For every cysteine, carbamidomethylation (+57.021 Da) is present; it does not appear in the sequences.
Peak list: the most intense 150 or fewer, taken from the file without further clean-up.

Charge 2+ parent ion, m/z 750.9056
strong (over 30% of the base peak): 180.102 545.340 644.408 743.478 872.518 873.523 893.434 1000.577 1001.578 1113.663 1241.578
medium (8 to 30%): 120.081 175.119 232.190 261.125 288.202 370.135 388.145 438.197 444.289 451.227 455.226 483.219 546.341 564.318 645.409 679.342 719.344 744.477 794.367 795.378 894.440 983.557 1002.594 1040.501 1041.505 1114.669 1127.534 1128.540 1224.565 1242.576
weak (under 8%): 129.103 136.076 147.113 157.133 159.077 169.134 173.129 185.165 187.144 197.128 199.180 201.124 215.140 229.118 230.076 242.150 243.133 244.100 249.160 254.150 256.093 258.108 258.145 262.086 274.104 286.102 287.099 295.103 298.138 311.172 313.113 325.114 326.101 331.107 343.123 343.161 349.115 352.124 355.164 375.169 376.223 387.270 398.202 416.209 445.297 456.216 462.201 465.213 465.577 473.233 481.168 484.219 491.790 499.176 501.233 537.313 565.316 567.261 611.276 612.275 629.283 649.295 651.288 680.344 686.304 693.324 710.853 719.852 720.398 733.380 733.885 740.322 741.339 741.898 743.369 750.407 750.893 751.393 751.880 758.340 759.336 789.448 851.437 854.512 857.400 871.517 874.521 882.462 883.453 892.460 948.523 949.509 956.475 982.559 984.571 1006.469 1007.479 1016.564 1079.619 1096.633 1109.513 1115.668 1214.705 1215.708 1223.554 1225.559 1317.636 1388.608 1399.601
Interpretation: GGDGTLQEVVTGVLR
How sure: near certain
Elemental formula: C63H109N19O23
Precursor error: +1.5 ppm
Explained intensity: 55%
Bonds covered: 12 of 14
Protein's organism: Homo sapiens
Order not fixed by the main ion series: G1-D3
Interpreted peaks: 159.08: int. GT, 173.13: int. VT-CO, 175.12: y1, 187.14: int. TL-CO, 197.13: int. TL-H2O, 201.12: int. VT, 215.14: int. TL, 229.12: int. EV, 230.08: b3, 242.15: int. LQ, 256.09: int. DGT-H2O, 258.11: int. QE, 258.15: int. VTG, 274.10: int. DGT, 287.10: b4, 288.20: y2, 370.14: b5-H2O, 387.27: y3, 388.15: b5, 444.29: y4, 445.30: y4 13C, 473.23: a6, 483.22: b6-H2O, 484.22: b6-H2O 13C, 491.79: y9-H2O^2+, 501.23: b6, 545.34: y5, 546.34: y5 13C, 611.28: b7-H2O, 612.28: b7-H2O 13C, 629.28: b7, 644.41: y6, 645.41: y6 13C, 740.32: b8-H2O, 741.90: precursor-H2O^2+, 743.48: y7, 744.48: y7 13C, 854.51: y8-H2O, 857.40: b9, 872.52: y8, 873.52: y8 13C, 874.52: y8 13C2, 956.48: b10, 982.56: y9-H2O, 983.56: y9-NH3, 1000.58: y9, 1001.58: y9 13C, 1096.63: y10-NH3, 1113.66: y10, 1114.67: y10 13C, 1115.67: y10 13C2, 1214.71: y11, 1215.71: y11 13C

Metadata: Derived from Homo sapiens. Sample details: run type: fraction series; strain: HEK293; material: cells; fraction: 06. Fragmentation = HCD.